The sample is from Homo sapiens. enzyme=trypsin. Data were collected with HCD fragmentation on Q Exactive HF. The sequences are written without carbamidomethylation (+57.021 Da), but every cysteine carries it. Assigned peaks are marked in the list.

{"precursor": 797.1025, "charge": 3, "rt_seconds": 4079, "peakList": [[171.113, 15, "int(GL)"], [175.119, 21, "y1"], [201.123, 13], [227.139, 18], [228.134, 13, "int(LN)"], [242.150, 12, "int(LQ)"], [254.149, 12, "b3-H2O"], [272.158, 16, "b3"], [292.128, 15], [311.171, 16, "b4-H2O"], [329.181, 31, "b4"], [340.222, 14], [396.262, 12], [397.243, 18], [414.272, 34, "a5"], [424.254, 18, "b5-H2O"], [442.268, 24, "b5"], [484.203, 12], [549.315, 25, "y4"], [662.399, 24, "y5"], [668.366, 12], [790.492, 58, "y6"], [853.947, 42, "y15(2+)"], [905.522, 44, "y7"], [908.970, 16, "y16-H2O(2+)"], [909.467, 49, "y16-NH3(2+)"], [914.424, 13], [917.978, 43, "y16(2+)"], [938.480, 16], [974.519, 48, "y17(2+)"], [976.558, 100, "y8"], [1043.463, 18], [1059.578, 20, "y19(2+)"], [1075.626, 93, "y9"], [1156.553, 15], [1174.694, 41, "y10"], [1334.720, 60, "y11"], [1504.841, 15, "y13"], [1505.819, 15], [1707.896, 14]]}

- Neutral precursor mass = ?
  Neutral mass = 3 × (m/z − 1.00728) = 2388.286 Da.

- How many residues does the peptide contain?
  22 residues long.

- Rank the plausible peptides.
  TGLGLLQDSGLCVVADKLNFIR
P(correct): 99%
Close rivals: none in contention

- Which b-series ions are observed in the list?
  b3, b4 and b5.

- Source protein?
  DNA-directed RNA polymerase I subunit RPA2 (POLR1B, Q9H9Y6), residues 443 to 464.

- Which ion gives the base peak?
  The ion y8 gives the peak at m/z 976.558; it corresponds to the last 8 residues (ADKLNFIR), charge 1+.